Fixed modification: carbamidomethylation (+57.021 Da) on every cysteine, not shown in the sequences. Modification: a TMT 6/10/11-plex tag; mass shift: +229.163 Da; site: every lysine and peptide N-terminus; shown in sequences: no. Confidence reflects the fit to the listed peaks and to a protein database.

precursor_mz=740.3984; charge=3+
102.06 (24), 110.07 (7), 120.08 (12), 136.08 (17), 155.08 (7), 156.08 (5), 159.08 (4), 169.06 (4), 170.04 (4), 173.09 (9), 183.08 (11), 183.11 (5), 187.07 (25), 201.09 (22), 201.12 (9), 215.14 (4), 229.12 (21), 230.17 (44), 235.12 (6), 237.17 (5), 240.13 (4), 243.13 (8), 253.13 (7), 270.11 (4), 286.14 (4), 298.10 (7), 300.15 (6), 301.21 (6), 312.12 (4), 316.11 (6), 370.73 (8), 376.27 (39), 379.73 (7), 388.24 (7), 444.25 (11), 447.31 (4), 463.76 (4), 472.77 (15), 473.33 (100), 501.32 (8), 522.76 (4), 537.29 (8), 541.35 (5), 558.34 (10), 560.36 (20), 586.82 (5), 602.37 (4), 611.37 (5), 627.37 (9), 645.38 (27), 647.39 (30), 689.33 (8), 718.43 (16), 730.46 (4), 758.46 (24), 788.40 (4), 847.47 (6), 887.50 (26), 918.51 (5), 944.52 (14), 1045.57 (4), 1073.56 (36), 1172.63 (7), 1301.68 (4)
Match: ASLGSLEGEVEAEASSPK (0.99)
Cleavages seen: 17 of 17
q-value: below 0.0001
Protein's organism: Mus musculus
Order not shown by the fragments: none
Peak labels: 102.06 [Imm-E], 159.08 [int. AS], 169.06 [int. EG-H2O], 173.09 [int. EA-CO], 183.08 [int. EA-H2O], 183.11 [int. SL-H2O], 187.07 [int. EG], 201.09 [int. EA], 201.12 [int. SL], 215.14 [int. LE-CO], 229.12 [int. EV], 230.17 [cleaved tag], 237.17 [y2 2+], 243.13 [int. LE], 286.14 [int. GEV], 298.10 [int. EGE-H2O], 300.15 [int. LEG], 301.21 [b1], 316.11 [int. EGE], 376.27 [y1], 388.24 [b2], 473.33 [y2], 501.32 [b3], 558.34 [b4], 560.36 [y3], 627.37 [b5-H2O], 645.38 [b5], 647.39 [y4], 718.43 [y5], 730.46 [a6], 758.46 [b6], 847.47 [y6], 887.50 [b7], 918.51 [y7], 944.52 [b8], 1045.57 [a9], 1073.56 [b9], 1172.63 [b10], 1301.68 [b11]

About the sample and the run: Organism(s): Mus musculus. Sample details: material: CD4+ T cell blasts; extract: streptavidin affinity purification; mixed: p110δ-AviTag vs control pull-down, unstimulated vs TCR-stimulated. Digestion: trypsin. The instrument was Q Exactive Plus, and the fragmentation method was HCD.